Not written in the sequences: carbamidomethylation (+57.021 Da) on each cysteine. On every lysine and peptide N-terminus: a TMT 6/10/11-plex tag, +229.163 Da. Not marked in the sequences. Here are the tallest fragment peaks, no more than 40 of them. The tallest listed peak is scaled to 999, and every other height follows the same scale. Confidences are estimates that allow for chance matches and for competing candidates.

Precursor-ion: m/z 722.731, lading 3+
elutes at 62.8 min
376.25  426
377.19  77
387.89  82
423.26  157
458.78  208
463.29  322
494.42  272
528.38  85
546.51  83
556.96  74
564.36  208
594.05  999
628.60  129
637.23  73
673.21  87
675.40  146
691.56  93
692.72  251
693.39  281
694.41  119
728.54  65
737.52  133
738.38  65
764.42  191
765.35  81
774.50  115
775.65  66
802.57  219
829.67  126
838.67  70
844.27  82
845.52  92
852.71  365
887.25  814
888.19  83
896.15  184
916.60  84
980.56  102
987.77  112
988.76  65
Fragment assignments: y1+ 376.25, y2+ 463.29, y3+ 564.36, y4+ 693.39, y5+ 764.42, y7+ 980.56, b4+ 528.38, b5+ 675.40, b6+ 774.50, b7+ 845.52, b8+ 916.60, b9++ 494.42, b11++ 594.05, b12++ 637.23, b16++ 852.71, b17++ 896.15, b12-H2O++ 628.60, b14-H2O++ 728.54, b17-H2O++ 887.25, b14++ or y13-H2O++ 737.52, y1+ iso1 377.19, y4+ iso1 694.41, y5+ iso1 765.35, b6+ iso1 775.65
Peptide call: VGAAFVAAAQASEAETSK (99%)
Modified residues: only the fixed ones; Formula: C89[13C]8H158N22[15N]2O31; Explained intensity: 75%; Bonds covered: 13 of 17; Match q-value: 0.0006; Precursor neutral mass: 2165.171 Da; Order taken from the database: V1-A4, Q10-A11

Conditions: Taxon: Pelagomonas calceolata. Experimental condition: strain: CCMP1756; material: cells; medium: Aquil synthetic seawater; mixed conditions: iron replete, deplete and resupply at high and low light, day and night, plus pooled reference; fraction: 4. Peptides were generated by digestion with trypsin. How were the spectra acquired? On LTQ Orbitrap Velos, using CID. Fragments were measured at unit resolution, so match them within 0.5 m/z.